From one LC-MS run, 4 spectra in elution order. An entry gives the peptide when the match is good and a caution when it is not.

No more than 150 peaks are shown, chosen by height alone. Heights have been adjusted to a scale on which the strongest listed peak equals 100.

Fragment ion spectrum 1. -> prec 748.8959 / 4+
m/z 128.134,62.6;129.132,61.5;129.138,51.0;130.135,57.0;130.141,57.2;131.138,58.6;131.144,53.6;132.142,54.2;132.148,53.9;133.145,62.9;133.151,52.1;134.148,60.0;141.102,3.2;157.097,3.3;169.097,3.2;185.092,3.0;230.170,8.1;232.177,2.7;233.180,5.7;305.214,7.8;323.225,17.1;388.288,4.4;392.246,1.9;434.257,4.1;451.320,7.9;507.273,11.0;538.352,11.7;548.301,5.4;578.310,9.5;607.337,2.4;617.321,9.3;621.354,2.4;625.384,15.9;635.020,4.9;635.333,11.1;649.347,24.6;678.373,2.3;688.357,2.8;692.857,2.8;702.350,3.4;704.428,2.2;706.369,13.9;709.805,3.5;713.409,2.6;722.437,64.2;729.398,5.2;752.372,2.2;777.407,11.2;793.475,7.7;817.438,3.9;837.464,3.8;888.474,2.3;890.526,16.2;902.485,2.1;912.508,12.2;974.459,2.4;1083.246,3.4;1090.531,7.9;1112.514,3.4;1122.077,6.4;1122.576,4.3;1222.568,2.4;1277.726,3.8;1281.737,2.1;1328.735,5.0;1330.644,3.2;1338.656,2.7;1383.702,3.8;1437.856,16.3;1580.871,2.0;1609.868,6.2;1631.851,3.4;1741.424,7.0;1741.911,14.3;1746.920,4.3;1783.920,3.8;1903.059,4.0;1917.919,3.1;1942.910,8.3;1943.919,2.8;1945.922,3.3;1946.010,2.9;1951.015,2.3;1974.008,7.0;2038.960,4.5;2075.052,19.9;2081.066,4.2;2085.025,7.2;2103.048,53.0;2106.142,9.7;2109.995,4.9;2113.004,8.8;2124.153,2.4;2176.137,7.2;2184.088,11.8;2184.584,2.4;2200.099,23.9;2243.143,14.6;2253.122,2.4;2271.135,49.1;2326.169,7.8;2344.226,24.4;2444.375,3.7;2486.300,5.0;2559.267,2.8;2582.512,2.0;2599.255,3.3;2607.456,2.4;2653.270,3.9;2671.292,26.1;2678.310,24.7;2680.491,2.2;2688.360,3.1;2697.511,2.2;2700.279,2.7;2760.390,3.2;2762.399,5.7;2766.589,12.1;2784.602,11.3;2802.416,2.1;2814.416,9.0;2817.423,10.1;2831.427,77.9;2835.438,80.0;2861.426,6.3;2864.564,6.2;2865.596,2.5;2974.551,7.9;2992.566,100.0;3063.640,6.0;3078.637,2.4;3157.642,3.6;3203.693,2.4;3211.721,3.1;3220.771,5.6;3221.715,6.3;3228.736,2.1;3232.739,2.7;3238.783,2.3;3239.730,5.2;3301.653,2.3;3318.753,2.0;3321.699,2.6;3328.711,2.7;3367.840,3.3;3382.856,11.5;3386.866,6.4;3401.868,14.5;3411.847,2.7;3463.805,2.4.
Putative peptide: not identified

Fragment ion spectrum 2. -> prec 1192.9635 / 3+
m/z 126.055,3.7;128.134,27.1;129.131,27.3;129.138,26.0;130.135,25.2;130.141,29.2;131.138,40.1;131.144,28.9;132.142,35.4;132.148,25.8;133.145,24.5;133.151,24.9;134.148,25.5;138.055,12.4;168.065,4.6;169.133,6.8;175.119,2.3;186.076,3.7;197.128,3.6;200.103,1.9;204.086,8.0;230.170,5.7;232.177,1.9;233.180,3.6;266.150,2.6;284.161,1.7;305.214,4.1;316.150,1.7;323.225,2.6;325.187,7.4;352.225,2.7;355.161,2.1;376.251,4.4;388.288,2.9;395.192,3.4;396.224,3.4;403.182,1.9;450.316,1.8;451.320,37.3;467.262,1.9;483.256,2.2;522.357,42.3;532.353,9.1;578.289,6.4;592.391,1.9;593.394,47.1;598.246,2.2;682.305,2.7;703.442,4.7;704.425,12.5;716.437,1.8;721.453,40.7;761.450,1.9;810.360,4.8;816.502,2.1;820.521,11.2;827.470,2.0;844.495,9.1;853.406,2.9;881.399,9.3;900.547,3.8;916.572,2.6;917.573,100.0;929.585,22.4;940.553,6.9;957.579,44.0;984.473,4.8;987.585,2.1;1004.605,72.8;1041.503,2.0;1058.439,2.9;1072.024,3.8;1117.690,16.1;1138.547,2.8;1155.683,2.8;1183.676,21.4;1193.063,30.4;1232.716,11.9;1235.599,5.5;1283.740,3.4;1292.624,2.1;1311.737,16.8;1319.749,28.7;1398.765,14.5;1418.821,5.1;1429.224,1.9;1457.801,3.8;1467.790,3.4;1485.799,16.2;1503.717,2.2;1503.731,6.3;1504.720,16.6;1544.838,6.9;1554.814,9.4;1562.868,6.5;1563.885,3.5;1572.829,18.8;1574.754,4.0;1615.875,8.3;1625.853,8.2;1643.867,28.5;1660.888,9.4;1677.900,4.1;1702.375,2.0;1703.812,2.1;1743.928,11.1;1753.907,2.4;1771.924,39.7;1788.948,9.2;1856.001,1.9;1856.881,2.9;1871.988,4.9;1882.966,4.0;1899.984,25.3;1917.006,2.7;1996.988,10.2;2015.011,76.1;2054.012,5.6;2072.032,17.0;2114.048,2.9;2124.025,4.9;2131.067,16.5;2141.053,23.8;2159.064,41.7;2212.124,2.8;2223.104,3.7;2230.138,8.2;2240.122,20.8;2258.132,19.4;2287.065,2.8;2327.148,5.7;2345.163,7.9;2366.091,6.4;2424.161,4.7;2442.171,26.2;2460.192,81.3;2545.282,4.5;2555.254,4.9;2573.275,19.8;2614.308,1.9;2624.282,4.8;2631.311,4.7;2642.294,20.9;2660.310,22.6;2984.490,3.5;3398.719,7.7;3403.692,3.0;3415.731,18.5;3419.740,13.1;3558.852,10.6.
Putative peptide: (tmtpro)-ARPSQLPEQSSSAQQN(deam)GSVSDISPVQAAK(tmtpro) (prob. 0.99)
Identified fragments: 451.320 [y1], 522.357 [y2], 593.394 [y3], 721.453 [y4], 820.521 [y5], 917.573 [y6], 1004.605 [y7], 1117.690 [y8], 1232.716 [y9], 1319.749 [y10], 1418.821 [y11], 1562.868 [y13], 1677.900 [y14], 376.251 [b1], 532.353 [b2], 716.437 [b4], 844.495 [b5], 957.579 [b6], 1183.676 [b8], 1311.737 [b9], 1398.765 [b10], 1485.799 [b11], 1572.829 [b12], 1643.867 [b13], 1771.924 [b14], 1899.984 [b15], 2015.011 [b16], 2072.032 [b17], 2159.064 [b18], 2258.132 [b19], 2345.163 [b20], 2460.192 [b21], 2573.275 [b22], 2660.310 [b23], 2984.490 [b26], 703.442 [y4-H2O], 704.425 [y4-NH3], 900.547 [y6-NH3], 987.585 [y7-NH3], 827.470 [b5-NH3], 940.553 [b6-NH3], 1467.790 [b11-H2O], 1554.814 [b12-H2O], 1625.853 [b13-H2O], 1753.907 [b14-H2O], 1882.966 [b15-NH3], 1996.988 [b16-H2O], 2054.012 [b17-H2O], 2141.053 [b18-H2O], 2240.122 [b19-H2O], 2327.148 [b20-H2O], 2442.171 [b21-H2O], 2555.254 [b22-H2O], 2642.294 [b23-H2O], 816.502 [a5], 929.585 [a6], 1155.683 [a8], 1283.740 [a9], 1457.801 [a11], 1544.838 [a12], 1615.875 [a13], 1743.928 [a14], 1871.988 [a15], 2131.067 [a18], 2230.138 [a19], 2545.282 [a22], 1788.948 [precursor++], 169.133 [int. PV-CO], 197.128 [int. PV], 200.103 [int. AQ], 266.150 [int. SPV-H2O], 284.161 [int. SPV], 316.150 [int. SDI], 325.187 [int. PVQ], 355.161 [int. PEQ], 396.224 [int. PVQA], 403.182 [int. SDIS], 467.262 [int. PVQAA], 305.214 [intact tag], 128.134 [reporter ion], 129.131 [reporter ion], 129.138 [reporter ion], 130.135 [reporter ion], 130.141 [reporter ion], 131.138 [reporter ion], 131.144 [reporter ion], 132.142 [reporter ion], 132.148 [reporter ion], 133.145 [reporter ion], 133.151 [reporter ion], 134.148 [reporter ion]

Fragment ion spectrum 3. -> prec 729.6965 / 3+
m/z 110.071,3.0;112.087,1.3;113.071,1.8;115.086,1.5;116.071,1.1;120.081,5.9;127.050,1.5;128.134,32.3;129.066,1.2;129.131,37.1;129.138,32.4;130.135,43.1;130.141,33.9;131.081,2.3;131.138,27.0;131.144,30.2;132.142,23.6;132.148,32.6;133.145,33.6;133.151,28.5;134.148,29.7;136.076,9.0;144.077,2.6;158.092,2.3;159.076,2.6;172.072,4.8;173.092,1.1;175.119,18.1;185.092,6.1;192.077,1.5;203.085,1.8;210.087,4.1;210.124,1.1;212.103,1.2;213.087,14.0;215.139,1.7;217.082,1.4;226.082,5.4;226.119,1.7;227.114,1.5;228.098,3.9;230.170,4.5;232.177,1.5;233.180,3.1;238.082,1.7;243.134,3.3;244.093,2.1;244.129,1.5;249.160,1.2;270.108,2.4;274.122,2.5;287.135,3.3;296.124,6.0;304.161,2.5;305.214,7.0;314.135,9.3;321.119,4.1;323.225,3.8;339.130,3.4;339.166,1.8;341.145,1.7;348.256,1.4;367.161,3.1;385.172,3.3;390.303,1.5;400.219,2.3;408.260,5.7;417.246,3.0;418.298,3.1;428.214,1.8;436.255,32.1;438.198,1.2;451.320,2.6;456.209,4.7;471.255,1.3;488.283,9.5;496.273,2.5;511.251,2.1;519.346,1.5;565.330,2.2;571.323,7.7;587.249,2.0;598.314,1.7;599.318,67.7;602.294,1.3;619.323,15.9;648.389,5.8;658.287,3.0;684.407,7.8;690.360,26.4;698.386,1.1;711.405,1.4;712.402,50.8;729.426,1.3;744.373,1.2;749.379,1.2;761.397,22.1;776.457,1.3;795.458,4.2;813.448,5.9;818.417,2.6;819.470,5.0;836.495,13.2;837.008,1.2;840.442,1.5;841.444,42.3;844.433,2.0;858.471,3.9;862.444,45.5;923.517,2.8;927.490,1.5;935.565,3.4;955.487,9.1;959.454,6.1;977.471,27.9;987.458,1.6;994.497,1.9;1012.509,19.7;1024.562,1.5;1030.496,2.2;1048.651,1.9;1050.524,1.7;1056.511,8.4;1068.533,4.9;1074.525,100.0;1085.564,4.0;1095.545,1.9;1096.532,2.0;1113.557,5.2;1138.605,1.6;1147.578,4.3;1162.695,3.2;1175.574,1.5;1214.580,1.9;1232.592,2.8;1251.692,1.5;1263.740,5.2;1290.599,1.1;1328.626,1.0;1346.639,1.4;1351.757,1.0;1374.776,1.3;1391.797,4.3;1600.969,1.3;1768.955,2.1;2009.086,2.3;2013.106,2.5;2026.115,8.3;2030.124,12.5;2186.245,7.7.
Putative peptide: (tmtpro)-MYLENGTPDTAAMALER (prob. 0.99)
Identified fragments: 175.119 [y1], 304.161 [y2], 417.246 [y3], 488.283 [y4], 619.323 [y5], 690.360 [y6], 761.397 [y7], 862.444 [y8], 977.471 [y9], 1074.525 [y10], 1175.574 [y11], 1232.592 [y12], 1346.639 [y13], 436.255 [b1], 599.318 [b2], 712.402 [b3], 841.444 [b4], 955.487 [b5], 1012.509 [b6], 1113.557 [b7], 158.092 [y1-NH3], 287.135 [y2-NH3], 400.219 [y3-NH3], 471.255 [y4-NH3], 602.294 [y5-NH3], 744.373 [y7-NH3], 844.433 [y8-H2O], 959.454 [y9-H2O], 1056.511 [y10-H2O], 1214.580 [y12-H2O], 1328.626 [y13-H2O], 994.497 [b6-H2O], 1095.545 [b7-H2O], 1096.532 [b7-NH3], 408.260 [a1], 571.323 [a2], 684.407 [a3], 813.448 [a4], 927.490 [a5], 1085.564 [a7], 131.081 [int. GT-CO], 144.077 [int. NG-CO], 159.076 [int. GT], 172.072 [int. NG], 173.092 [int. TA], 185.092 [int. PD-CO], 203.085 [int. AM], 213.087 [int. PD], 215.139 [int. LE-CO], 217.082 [int. DT], 226.082 [int. EN-H2O], 226.119 [int. TAA-H2O], 243.134 [int. LE], 244.093 [int. EN], 244.129 [int. TAA], 274.122 [int. AAM], 296.124 [int. TPD-H2O], 314.135 [int. TPD], 385.172 [int. PDTA], 456.209 [int. PDTAA], 587.249 [int. PDTAAM], 112.087 [imm. R-NH3], 136.076 [imm. Y], 305.214 [intact tag], 128.134 [reporter ion], 129.131 [reporter ion], 129.138 [reporter ion], 130.135 [reporter ion], 130.141 [reporter ion], 131.138 [reporter ion], 131.144 [reporter ion], 132.142 [reporter ion], 132.148 [reporter ion], 133.145 [reporter ion], 133.151 [reporter ion], 134.148 [reporter ion]

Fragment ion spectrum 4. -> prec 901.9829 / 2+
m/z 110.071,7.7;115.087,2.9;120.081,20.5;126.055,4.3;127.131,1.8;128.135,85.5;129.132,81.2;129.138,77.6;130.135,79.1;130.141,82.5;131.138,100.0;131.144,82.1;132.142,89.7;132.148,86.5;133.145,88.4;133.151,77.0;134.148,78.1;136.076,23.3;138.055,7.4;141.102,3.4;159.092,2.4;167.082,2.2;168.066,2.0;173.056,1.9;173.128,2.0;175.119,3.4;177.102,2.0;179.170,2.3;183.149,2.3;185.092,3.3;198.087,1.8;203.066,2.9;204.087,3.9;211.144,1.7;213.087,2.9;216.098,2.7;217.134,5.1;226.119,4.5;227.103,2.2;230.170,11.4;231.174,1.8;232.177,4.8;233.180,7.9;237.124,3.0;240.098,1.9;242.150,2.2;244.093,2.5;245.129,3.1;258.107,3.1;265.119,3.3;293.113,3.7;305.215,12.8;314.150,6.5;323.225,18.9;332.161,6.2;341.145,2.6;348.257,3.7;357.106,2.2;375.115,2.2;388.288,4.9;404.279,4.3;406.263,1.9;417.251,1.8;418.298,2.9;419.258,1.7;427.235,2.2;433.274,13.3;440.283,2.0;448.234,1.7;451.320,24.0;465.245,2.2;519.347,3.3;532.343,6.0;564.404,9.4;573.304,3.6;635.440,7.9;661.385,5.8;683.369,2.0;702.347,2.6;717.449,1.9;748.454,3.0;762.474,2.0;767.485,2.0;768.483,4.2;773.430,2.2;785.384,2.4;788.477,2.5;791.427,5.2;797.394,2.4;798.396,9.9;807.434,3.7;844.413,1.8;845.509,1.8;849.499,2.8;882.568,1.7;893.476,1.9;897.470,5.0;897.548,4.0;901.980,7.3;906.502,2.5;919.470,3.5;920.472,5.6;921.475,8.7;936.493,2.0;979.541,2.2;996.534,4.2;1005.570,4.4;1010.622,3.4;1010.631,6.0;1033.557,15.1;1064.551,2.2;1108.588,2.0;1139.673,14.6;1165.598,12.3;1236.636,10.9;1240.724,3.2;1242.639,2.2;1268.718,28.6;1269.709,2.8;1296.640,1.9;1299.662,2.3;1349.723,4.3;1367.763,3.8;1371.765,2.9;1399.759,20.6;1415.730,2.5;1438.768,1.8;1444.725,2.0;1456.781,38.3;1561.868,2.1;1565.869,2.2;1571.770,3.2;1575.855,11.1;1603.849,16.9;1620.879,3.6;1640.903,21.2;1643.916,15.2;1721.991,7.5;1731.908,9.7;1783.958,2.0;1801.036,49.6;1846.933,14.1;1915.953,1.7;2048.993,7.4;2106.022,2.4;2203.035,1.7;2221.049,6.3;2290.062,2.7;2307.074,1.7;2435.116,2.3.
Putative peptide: (tmtpro)-NTYDVVY(ph)LK(tmtpro) (prob. 0.70)
Identified fragments: 451.320 [y1], 564.404 [y2], 807.434 [y3], 906.502 [y4], 1005.570 [y5], 419.258 [b1], 683.369 [b3], 798.396 [b4], 897.470 [b5], 996.534 [b6], 893.476 [precursor-NH3++], 901.980 [precursor++], 136.076 [imm. Y], 305.215 [intact tag], 127.131 [reporter ion], 128.135 [reporter ion], 129.132 [reporter ion], 129.138 [reporter ion], 130.135 [reporter ion], 130.141 [reporter ion], 131.138 [reporter ion], 131.144 [reporter ion], 132.142 [reporter ion], 132.148 [reporter ion], 133.145 [reporter ion], 133.151 [reporter ion], 134.148 [reporter ion]

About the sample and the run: The sample material stems from Rattus norvegicus. Young adult (8 weeks) and aged (70 weeks) rats received ethanol or water by gavage every other day ten times, then were tested for spatial memory and behavioral flexibility. Hippocampal proteomes and phosphoproteomes were compared between ethanol- and water-treated rats within each age group using TMTpro multiplexing, with one plex per age group fractionated into many runs. Sample conditions: material: hippocampus; time: aged (70 weeks old at start); tmt mix: ethanol gavage and water gavage rats; fraction: 20. The proteins had been digested by trypsin. The instrument used was Q Exactive HF.